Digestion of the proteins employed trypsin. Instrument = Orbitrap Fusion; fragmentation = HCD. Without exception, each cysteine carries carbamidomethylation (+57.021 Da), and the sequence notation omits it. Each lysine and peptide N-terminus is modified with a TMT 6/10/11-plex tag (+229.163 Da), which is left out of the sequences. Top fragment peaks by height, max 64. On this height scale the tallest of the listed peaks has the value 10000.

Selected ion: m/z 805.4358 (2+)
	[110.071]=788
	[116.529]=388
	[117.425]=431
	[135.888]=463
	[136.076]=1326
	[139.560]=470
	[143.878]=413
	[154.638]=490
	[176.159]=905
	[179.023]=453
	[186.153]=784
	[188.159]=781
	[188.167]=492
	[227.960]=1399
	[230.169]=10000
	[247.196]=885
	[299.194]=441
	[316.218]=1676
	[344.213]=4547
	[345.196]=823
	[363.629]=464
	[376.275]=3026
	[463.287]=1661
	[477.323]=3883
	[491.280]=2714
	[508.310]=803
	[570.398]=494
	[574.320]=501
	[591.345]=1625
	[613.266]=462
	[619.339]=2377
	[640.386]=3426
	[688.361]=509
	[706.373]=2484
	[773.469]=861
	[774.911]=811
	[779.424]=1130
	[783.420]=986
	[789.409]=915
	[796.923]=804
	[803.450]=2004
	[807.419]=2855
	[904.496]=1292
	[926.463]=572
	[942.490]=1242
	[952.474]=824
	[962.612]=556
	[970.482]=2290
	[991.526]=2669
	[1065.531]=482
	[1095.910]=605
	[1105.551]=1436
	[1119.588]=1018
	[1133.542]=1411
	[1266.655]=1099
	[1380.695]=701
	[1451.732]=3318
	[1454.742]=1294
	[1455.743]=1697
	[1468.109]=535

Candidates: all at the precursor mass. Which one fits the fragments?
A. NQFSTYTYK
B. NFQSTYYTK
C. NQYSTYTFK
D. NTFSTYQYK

Answer: B

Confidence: very high
Assignments: 376.275 y1 | 477.323 y2 | 640.386 y3 | 803.450 y4 | 904.496 y5 | 991.526 y6 | 1119.588 y7 | 1266.655 y8 | 344.213 b1 | 491.280 b2 | 619.339 b3 | 706.373 b4 | 807.419 b5 | 970.482 b6 | 1133.542 b7 | 688.361 b4-H2O | 789.409 b5-H2O | 952.474 b6-H2O | 316.218 a1 | 463.287 a2 | 591.345 a3 | 779.424 a5 | 942.490 a6 | 1105.551 a7 | 796.923 p-NH3^2 | 136.076 imm Y | 230.169 tag ion